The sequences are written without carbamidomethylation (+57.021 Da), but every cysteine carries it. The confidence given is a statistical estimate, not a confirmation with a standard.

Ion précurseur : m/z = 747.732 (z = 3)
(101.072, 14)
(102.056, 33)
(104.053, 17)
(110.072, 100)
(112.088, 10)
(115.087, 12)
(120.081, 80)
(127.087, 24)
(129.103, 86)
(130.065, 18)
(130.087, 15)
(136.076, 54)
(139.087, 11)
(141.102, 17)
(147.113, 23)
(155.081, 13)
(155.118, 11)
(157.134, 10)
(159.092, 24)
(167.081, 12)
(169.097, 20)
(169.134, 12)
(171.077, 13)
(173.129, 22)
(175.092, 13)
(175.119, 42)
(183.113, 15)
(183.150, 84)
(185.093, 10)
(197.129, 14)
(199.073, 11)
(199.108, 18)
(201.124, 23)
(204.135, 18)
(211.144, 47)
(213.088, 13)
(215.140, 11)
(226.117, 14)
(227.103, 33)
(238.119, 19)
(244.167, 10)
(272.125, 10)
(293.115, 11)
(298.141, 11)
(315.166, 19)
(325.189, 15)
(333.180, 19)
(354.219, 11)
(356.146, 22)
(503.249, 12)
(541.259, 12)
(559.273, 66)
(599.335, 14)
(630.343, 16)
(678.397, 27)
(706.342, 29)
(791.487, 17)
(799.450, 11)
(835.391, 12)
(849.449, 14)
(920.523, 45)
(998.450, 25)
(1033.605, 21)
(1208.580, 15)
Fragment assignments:
mz,ion
147.113,y1
204.135,y2
333.180,y3
559.273,y5
706.342,y6
835.391,y7
998.450,y8
1208.580,y10
354.219,b4
678.397,b7
791.487,b8
920.523,b9
1033.605,b10
129.103,y1-18
130.087,y1-17
315.166,y3-18
541.259,y5-18
169.097,b2-17
325.189,int(PLN)
356.146,int(PEE)
503.249,int(PLYE)
102.056,imm(E)
120.081,imm(F)
136.076,imm(Y)
Matches: {"KGPAPLNLEIPLYEFPEEGK": "99%"}
Mods: none
Share of listed intensity explained: 46%
Cleavages seen: 12 of 19
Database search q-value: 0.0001
From protein: Cytochrome b-c1 complex subunit Rieske, mitochondrial (fes-1, P07056)
Taxon: Neurospora crassa
Measured neutral mass: 2240.174 Da

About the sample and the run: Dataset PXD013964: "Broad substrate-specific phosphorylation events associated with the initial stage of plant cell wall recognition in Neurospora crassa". The sample derives from Neurospora crassa. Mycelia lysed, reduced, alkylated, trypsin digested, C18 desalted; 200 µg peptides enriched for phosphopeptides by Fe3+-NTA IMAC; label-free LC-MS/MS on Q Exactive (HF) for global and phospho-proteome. Sample conditions: strain: FGSC 2489; genotype: wild type; medium: Vogel's salts, pre-grown on 2% sucrose; treatment: D-glucose; dose: 2 mM; time: 2 minute; extract: IMAC phosphopeptide enrichment. The proteins were cleaved with trypsin.